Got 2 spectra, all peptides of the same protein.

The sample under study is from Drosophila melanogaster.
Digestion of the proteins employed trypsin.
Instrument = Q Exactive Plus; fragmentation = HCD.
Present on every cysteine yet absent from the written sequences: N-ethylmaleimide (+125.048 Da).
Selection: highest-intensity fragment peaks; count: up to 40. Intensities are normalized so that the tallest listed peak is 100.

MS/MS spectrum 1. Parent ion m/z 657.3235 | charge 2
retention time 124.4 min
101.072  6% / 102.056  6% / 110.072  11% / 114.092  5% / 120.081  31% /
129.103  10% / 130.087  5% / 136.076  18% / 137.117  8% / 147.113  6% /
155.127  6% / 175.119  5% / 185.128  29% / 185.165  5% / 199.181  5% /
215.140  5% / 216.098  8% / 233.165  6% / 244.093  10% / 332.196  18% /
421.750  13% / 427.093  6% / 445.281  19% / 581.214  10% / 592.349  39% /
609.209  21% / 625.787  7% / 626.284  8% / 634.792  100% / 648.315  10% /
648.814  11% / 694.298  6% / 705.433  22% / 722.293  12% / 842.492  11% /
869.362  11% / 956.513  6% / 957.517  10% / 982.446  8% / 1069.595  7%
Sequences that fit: {"CQDHLFLFR[+10.0083]": "99%"}
Annotation:
  185.128 y1
  332.196 y2
  445.281 y3
  592.349 y4
  705.433 y5
  842.492 y6
  421.750 y6^2
  957.517 y7
  609.209 b4
  722.293 b5
  869.362 b6
  982.446 b7
  581.214 a4
  694.298 a5
  648.315 parent-H2O^2
  648.814 parent-NH3^2
  216.098 int QD-CO
  244.093 int QD
  101.072 Q immonium
  110.072 H immonium
  120.081 F immonium

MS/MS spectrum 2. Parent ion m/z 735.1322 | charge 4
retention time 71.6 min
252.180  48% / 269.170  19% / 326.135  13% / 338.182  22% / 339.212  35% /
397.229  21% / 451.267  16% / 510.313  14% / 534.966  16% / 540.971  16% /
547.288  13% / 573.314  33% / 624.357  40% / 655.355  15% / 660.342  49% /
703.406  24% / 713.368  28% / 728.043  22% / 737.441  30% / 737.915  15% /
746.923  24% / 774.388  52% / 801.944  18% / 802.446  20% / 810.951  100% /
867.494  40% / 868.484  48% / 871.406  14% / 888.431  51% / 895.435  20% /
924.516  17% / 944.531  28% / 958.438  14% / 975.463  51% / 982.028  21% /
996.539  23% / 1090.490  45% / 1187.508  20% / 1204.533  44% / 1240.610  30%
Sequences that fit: {"LSHIK[+8.0142]EEVK[+8.0142]PDISQLNDSNNSSFSPK[+8.0142]": "99%"}
Annotation:
  252.180 y2
  339.212 y3
  573.314 y5
  660.342 y6
  774.388 y7
  888.431 y8
  975.463 y9
  1090.490 y10
  1204.533 y11
  338.182 b3
  451.267 b4
  944.531 b8
  703.406 b12^2
  746.923 b13^2
  810.951 b14^2
  540.971 b14^3
  867.494 b15^2
  924.516 b16^2
  982.028 b17^2
  871.406 y8-NH3
  958.438 y9-NH3
  1187.508 y11-NH3
  737.915 b13-H2O^2
  801.944 b14-H2O^2
  802.446 b14-H2O^2 iso1

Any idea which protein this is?
Protein ultraspiracle (usp, P20153).

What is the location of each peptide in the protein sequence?
LSHIKEEVKPDISQLNDSNNSSFSPK (12-37), CQDHLFLFR (472-480).

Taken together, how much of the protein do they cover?
In residues: 35 of 508, or 7%.